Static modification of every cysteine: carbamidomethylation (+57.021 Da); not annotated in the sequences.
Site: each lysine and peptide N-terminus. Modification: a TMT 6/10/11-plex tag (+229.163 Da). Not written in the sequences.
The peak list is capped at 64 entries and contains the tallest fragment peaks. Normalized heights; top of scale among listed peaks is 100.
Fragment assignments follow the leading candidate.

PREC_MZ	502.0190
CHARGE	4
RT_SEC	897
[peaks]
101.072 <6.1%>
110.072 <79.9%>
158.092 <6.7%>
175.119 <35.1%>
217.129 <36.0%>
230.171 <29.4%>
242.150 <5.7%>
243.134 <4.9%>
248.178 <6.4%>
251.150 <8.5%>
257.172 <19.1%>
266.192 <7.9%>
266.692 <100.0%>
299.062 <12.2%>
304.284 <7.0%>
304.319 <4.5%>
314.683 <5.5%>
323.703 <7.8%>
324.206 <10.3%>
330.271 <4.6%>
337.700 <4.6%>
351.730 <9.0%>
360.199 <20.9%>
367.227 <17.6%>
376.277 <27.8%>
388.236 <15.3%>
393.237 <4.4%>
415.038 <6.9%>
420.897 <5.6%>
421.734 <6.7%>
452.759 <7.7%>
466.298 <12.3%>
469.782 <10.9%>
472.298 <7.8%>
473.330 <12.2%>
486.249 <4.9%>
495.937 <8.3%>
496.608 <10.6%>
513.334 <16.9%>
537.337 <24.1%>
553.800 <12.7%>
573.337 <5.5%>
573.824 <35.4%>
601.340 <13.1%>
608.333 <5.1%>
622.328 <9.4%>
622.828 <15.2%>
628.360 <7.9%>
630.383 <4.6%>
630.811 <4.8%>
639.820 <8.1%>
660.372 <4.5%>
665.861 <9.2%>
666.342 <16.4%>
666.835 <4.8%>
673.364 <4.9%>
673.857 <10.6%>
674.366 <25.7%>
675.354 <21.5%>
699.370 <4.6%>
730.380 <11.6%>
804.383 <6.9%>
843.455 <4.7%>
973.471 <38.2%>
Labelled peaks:
H immonium: 110.072
intact tag: 230.171
y1: 376.277
b3: 537.337
y2++: 257.172
b1: 367.227
y2: 513.334
y10++: 666.342
y9++: 622.828
b2: 466.298
b10++: 639.820
y3: 628.360
y5++: 421.734
y3++: 314.683
b10-H2O++: 630.811
b4++: 337.700
Plausible peptides: {"HVAHSSSLDDVDHK": 0.99}
Mods: only the fixed ones | Elemental formula: C80[13C]8H139N23[15N]2O28 | Precursor mass error: +1.9 ppm | Share of listed intensity explained: 32% | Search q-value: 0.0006 | Neutral mass: 2004.047 Da | Cleavage: one end was not made by the enzyme

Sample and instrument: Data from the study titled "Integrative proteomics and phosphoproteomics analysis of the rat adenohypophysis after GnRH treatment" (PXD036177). The sample was taken from Rattus norvegicus. Adenohypophysis lysed in 8 M urea, reduced, alkylated, trypsin digested, TMT labelled, high-pH reverse-phase fractionated, IMAC phosphopeptide enrichment; EASY-nLC 1200 nanoLC coupled to Q Exactive HF-X, DDA, MaxQuant. Sample details: material: adenohypophysis; multiplexed conditions: negative control and GnRH (gonadorelin) treated. The proteins were cleaved with trypsin. The peptide ions were fragmented by HCD.